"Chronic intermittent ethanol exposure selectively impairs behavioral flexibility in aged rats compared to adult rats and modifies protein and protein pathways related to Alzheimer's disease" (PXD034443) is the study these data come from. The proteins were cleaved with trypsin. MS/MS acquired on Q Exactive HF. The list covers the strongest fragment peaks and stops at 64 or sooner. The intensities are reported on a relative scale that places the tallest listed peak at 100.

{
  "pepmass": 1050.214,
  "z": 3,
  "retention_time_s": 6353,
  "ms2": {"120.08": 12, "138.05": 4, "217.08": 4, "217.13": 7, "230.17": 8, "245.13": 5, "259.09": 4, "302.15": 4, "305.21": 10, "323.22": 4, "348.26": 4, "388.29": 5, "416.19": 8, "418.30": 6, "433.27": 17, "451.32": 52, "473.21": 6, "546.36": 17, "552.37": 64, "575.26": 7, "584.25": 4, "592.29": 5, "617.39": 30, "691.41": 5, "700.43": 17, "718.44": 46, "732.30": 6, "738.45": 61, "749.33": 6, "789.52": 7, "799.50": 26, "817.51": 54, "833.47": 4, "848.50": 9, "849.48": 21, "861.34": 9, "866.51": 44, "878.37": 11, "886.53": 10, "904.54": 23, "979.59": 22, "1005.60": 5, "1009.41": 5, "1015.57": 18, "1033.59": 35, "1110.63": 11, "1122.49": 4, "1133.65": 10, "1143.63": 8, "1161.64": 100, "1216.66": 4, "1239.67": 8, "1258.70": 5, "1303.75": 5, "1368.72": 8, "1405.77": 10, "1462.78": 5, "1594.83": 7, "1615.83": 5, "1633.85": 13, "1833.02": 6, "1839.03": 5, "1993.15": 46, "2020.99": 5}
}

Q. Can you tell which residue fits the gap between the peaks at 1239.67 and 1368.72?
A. The distance between the peaks is 129.05, which fits the residue mass of glutamate (E), 129.04.

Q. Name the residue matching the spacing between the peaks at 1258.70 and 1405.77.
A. Observed 147.07, residue mass 147.07, matched to phenylalanine (F).

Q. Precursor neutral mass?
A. M = (m/z − 1.00728) × 3 = 3147.620 Da.

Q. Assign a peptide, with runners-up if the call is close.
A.
1. (tmtpro)-QLATVSEQPFGNGFEEMIQWTK(tmtpro) (prob. 99%)

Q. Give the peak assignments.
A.
120.08,immonium F
217.08,internal SE
217.13,internal PF-CO
245.13,internal PF
259.09,internal EE
302.15,internal PFG
305.21,tag ion
416.19,internal QWT
433.27,b1+
451.32,y1+
473.21,internal PFGNG
546.36,b2+
552.37,y2+
617.39,b3+
700.43,b4-H2O+
718.44,b4+
738.45,y3+
789.52,a5+
799.50,b5-H2O+
817.51,b5+
848.50,y4-H2O+
849.48,y4-NH3+
866.51,y4+
886.53,b6-H2O+
904.54,b6+
979.59,y5+
1005.60,a7+
1015.57,b7-H2O+
1033.59,b7+
1110.63,y6+
1133.65,a8+
1143.63,b8-H2O+
1161.64,b8+
1239.67,y7+
1258.70,b9+
1368.72,y8+
1405.77,b10+
1462.78,b11+
1615.83,b13-H2O+
1633.85,b13+
2020.99,b16-H2O+